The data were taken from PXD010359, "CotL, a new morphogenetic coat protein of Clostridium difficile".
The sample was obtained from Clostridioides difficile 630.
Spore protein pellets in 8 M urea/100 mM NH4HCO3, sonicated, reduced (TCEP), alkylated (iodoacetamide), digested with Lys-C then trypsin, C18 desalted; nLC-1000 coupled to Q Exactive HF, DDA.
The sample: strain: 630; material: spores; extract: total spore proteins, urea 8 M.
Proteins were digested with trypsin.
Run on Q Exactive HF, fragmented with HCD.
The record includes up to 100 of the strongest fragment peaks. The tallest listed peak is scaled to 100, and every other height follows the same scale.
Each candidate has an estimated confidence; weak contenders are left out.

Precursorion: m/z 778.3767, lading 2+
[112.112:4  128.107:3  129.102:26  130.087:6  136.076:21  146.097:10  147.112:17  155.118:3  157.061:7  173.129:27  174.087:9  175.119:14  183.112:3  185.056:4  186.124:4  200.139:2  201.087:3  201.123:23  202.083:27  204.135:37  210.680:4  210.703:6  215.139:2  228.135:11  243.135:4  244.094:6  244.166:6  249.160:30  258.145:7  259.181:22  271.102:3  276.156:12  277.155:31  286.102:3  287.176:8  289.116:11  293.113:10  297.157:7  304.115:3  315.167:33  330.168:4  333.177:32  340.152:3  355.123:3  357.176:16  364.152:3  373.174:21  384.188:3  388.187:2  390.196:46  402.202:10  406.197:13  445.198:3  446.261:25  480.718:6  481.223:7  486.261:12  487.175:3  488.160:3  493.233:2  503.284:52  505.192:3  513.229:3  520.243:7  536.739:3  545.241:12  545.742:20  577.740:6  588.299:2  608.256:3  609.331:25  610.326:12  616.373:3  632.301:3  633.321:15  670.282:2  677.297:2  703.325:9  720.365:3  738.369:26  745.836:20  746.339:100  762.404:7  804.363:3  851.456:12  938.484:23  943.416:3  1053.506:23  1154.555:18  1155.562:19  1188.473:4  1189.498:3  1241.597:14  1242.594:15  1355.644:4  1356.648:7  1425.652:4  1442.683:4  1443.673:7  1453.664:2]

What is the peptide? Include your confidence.
ISNSTDSIEYIEGK 99%

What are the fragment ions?
129.10: y1-H2O
130.09: y1-NH3
136.08: immonium Y
147.11: y1
173.13: a2
183.11: b2-H2O
186.12: y2-H2O
201.12: b2
204.14: y2
271.10: internal SNS-H2O
286.10: internal STD-H2O
287.18: a3
289.12: internal SNS
297.16: b3-H2O
304.12: internal STD
315.17: b3
330.17: internal SIE
333.18: y3
384.19: b4-H2O
388.19: internal IEY-H2O
402.20: b4
406.20: internal IEY
446.26: y4
493.23: internal SIEY
609.33: y5
720.37: y6-H2O
738.37: y6
851.46: y7
938.48: y8
1053.51: y9
1154.56: y10
1155.56: y10 isotope
1241.60: y11
1242.59: y11 isotope
1355.64: y12
1425.65: y13-NH3
1442.68: y13

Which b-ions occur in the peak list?
b2, b3 and b4.

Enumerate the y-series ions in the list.
y1, y2, y3, y4, y5, y6, y7, y8, y9, y10, y11, y12 and y13.

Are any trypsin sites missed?
Zero.

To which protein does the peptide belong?
Magnesium transporter (CD630_14250, Q18BU8), residues 158 to 171.